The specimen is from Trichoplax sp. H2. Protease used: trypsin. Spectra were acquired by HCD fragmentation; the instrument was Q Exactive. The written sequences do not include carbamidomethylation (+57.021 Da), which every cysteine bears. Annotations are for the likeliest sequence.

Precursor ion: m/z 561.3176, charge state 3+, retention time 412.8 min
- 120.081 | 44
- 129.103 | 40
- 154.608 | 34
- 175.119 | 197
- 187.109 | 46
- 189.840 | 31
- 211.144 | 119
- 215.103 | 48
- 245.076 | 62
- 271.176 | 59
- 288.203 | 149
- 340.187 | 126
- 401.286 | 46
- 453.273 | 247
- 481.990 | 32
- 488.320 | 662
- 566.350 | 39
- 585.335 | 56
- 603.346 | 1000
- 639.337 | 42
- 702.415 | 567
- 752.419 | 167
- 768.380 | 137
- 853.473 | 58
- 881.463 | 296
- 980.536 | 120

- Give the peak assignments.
  175.119 -> y1 +R, 288.203 -> y2 +L, 401.286 -> y3 +I, 488.320 -> y4 +S, 603.346 -> y5 +D, 702.415 -> y6 +V, 211.144 -> b2 +LP, 453.273 -> b4 +LE, 566.350 -> b5 +L, 752.419 -> b7 +AD, 881.463 -> b8 +E, 980.536 -> b9 +V, 271.176 -> y2-NH3, 585.335 -> y5-H2O, 187.109 -> internal-VD-CO, 215.103 -> internal-VD, 245.076 -> internal-DE, 340.187 -> internal-PLE, 639.337 -> internal-PLELAD

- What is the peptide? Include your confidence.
  LPLELADEVVDSILR
Assignment confidence: 98%

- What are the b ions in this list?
  b2, b4, b5, b7, b8 and b9.

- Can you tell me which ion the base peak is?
  m/z 603.346 is y5: the last 5 residues (DSILR), charge 1+.

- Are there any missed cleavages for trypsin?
  Missed cleavages: none.

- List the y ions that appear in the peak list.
  y1, y2, y3, y4, y5 and y6.